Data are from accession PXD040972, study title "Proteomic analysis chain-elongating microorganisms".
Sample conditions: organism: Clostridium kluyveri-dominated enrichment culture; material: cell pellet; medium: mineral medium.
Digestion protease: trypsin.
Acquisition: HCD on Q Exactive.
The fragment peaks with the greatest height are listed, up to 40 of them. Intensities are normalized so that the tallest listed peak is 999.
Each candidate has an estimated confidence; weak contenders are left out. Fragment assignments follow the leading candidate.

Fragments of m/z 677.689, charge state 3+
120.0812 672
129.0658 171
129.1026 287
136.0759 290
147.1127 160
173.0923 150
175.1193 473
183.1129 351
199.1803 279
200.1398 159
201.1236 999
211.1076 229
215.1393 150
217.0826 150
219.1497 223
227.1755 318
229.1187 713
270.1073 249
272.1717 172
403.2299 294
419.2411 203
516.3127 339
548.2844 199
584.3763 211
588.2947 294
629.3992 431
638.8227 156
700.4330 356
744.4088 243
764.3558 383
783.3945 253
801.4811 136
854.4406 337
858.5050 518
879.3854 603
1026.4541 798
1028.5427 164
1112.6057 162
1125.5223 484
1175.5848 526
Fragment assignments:
ion	m/z
y1 +R	175.1193
y7	783.3945
y8 +A	854.4406
y11 +PSH	1175.5848
y11(2+)	588.2947
y12(2+) +T	638.8227
b2 +GA	129.0658
imm. F	120.0812
Likeliest peptide: GADTALILTPSHASSVFSTR
Match confidence: high
Mods: none | Calculated monoisotopic mass: 2030.0433 Da | Matched intensity: 22% | Neutral mass: 2030.045 Da | Stretches of unproven order: G1-A2, D3-L8, P10-H12, S14-T19